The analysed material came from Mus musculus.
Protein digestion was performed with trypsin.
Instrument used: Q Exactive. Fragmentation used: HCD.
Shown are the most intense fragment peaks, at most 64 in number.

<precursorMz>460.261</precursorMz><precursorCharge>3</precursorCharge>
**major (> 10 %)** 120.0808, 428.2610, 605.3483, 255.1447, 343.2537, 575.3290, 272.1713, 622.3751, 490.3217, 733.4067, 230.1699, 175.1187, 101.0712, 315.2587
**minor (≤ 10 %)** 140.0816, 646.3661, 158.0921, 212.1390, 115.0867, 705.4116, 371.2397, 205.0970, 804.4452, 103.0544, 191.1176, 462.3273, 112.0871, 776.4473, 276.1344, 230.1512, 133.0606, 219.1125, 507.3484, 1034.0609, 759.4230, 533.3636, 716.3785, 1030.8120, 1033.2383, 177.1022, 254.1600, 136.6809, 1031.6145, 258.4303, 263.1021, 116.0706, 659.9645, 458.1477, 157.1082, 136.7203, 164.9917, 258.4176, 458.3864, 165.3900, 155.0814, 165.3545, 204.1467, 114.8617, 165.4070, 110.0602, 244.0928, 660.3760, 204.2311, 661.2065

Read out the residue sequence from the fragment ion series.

The precursor appears at m/z 460.261 with charge 3+; its neutral mass is 1377.761 Da.

y fragments, read from the C-terminus, starting with one water and one proton (19.018):
y1 175.1187: +156.1009 = R
y2 272.1713: +97.0526 = P
y3 371.2397: +99.0684 = V
y4 428.2610: +57.0213 = G
y5 575.3290: +147.0680 = F
y6 646.3661: +71.0371 = A
Mass difference, last y ion to MH+: 732.40 = a gap of unknown composition

b series read N-terminus first; origin at a proton (1.007):
b1 343.2537: +342.2464 = L/I with the terminal +229.16
b2 490.3217: +147.0680 = F
b3 605.3483: +115.0266 = D
b4 733.4067: +128.0584 = Q
b5 804.4452: +71.0385 = A

We match the spectrum to (+229.16)-LFDQAFGVPR, calculated mass 1377.761 Da. The steps do not tell L from I, so the letters chosen there are not shown by the ladders.

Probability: 0.99
Assignments: {"120.0808": "imm F", "428.2610": "y4", "605.3483": "b3", "255.1447": "y2-NH3", "343.2537": "b1", "575.3290": "y5", "272.1713": "y2", "490.3217": "b2", "733.4067": "b4", "230.1699": "intact tag", "175.1187": "y1", "101.0712": "imm Q", "315.2587": "a1", "646.3661": "y6", "158.0921": "y1-NH3", "705.4116": "a4", "371.2397": "y3", "205.0970": "FG internal", "804.4452": "b5", "191.1176": "AF-CO internal", "462.3273": "a2", "112.0871": "imm R-NH3", "776.4473": "a5", "276.1344": "AFG internal", "219.1125": "AF internal", "716.3785": "b4-NH3", "177.1022": "FG-CO internal", "254.1600": "y2-H2O", "263.1021": "FD internal", "157.1082": "y1-H2O", "244.0928": "DQ internal"}